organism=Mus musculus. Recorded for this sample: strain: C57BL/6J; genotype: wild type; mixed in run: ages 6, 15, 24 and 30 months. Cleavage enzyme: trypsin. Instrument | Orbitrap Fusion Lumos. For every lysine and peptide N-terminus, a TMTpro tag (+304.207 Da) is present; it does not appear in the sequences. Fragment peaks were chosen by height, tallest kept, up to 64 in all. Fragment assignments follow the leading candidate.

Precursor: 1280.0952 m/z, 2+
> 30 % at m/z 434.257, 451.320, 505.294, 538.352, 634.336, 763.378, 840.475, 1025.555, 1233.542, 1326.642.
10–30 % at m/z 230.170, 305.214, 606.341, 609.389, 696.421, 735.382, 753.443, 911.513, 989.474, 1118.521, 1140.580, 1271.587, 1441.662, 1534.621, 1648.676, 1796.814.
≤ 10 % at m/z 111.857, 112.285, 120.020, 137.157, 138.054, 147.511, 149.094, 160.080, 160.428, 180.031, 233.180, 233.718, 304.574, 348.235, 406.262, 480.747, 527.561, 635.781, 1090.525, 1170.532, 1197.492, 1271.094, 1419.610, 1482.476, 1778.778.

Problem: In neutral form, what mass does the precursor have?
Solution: The m/z less the proton mass (1.00728), all multiplied by 2, is 2558.176 Da.

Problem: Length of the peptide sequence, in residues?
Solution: 19 amino acid residues.

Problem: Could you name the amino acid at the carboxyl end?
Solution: Lysine, written K.

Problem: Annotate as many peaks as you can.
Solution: y1 +K at 451.320 | y2 +S at 538.352 | y3 +A at 609.389 | y4 +S at 696.421 | y5 +G at 753.443 | y6 +S at 840.475 | y7 +A at 911.513 | y8 +N at 1025.555 | y9 +D at 1140.580 | y11 +GE at 1326.642 | y12 +D at 1441.662 | y15 +PEE at 1796.814 | b1 +E at 434.257 | b2 +A at 505.294 | b3 +E at 634.336 | b4 +E at 763.378 | b6 +PE at 989.474 | b7 +E at 1118.521 | b8 +D at 1233.542 | b10 +GE at 1419.610 | b11 +D at 1534.621 | b12 +N at 1648.676 | a1 at 406.262 | a3 at 606.341 | a4 at 735.382 | a7 at 1090.525 | precursor-H2O 2+ at 1271.094 | precursor-NH3 2+ at 1271.587 | whole tag at 305.214

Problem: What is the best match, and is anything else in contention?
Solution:
- EAEEPEEDGEDNASGSASK	0.99

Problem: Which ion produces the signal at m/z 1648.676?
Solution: The peak at m/z 1648.676 is assigned to b12, which represents the first 12 residues (EAEEPEEDGEDN), charge 1+.